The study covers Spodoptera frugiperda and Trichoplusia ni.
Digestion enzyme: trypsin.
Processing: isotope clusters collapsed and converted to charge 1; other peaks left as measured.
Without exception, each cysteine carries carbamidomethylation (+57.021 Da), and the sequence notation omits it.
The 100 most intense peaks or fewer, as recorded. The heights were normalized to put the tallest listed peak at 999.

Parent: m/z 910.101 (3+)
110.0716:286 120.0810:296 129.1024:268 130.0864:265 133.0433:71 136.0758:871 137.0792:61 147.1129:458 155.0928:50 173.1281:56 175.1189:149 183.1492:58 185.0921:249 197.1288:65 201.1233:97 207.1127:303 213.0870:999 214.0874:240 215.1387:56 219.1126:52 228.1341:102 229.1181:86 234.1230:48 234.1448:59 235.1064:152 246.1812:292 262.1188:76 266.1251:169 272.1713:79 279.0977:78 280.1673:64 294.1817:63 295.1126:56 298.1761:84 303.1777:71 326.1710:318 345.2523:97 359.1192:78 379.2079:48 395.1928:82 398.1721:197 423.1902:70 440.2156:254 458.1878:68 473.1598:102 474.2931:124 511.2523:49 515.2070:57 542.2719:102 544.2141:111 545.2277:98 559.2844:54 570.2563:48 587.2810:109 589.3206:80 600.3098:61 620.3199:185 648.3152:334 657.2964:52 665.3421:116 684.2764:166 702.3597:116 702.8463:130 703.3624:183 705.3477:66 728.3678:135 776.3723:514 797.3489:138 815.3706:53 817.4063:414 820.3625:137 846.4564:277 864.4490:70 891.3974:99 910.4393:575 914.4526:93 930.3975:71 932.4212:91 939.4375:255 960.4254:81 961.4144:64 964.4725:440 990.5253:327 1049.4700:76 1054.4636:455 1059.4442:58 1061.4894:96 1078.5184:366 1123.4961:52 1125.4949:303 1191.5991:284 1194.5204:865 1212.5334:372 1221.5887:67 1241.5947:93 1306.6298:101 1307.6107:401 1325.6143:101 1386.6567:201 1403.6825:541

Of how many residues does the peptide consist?
Residues: 23.

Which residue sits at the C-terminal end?
Lysine [K].

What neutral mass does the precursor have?
2727.281 Da = 3 × (m/z − 1.00728).

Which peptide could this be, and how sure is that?
AYYLHQYDASLPDLNFNNDEVVK
Probability correct: 0.99
Not ruled out: n/a

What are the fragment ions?
m/z 110.0716: imm(H)
m/z 120.0810: imm(F)
m/z 129.1024: y1-H2O
m/z 130.0864: y1-NH3
m/z 136.0758: imm(Y)
m/z 137.0792: imm(Y) isotope
m/z 147.1129: y1
m/z 173.1281: y3²⁺
m/z 185.0921: int. PD-CO
m/z 201.1233: int. SL
m/z 207.1127: a2
m/z 213.0870: int. PD
m/z 228.1341: int. LN
m/z 229.1181: int. DL
m/z 234.1230: int. NF-CO
m/z 235.1064: b2
m/z 246.1812: y2
m/z 262.1188: int. NF
m/z 266.1251: int. HQ
m/z 279.0977: int. YD
m/z 280.1673: int. SLP-H2O
m/z 298.1761: int. SLP
m/z 326.1710: int. LPD
m/z 345.2523: y3
m/z 359.1192: int. NDE
m/z 379.2079: int. LHQ
m/z 398.1721: b3
m/z 440.2156: int. YYL
m/z 458.1878: int. NDEV
m/z 473.1598: int. NNDE
m/z 474.2931: y4
m/z 511.2523: b4
m/z 542.2719: int. YLHQ
m/z 544.2141: int. HQYD
m/z 587.2810: int. PDLNF
m/z 589.3206: y5
m/z 620.3199: a5
m/z 648.3152: b5
m/z 703.3624: y6
m/z 776.3723: b6
m/z 817.4063: y7
m/z 939.4375: b7
m/z 964.4725: y8
m/z 1054.4636: b8
m/z 1061.4894: y9-NH3
m/z 1078.5184: y9
m/z 1125.4949: b9
m/z 1191.5991: y10
m/z 1194.5204: b10-H2O
m/z 1212.5334: b10
m/z 1306.6298: y11
m/z 1307.6107: b11-H2O
m/z 1325.6143: b11
m/z 1386.6567: y12-NH3
m/z 1403.6825: y12

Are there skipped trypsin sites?
Zero missed sites.

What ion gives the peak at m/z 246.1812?
The peak at m/z 246.1812 is assigned to y2, which represents the last 2 residues (VK), charge 1+.

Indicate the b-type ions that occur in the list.
b2, b3, b4, b5, b6, b7, b8, b9, b10 and b11.

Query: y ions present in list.
y1, y2, y3, y4, y5, y6, y7, y8, y9, y10, y11 and y12.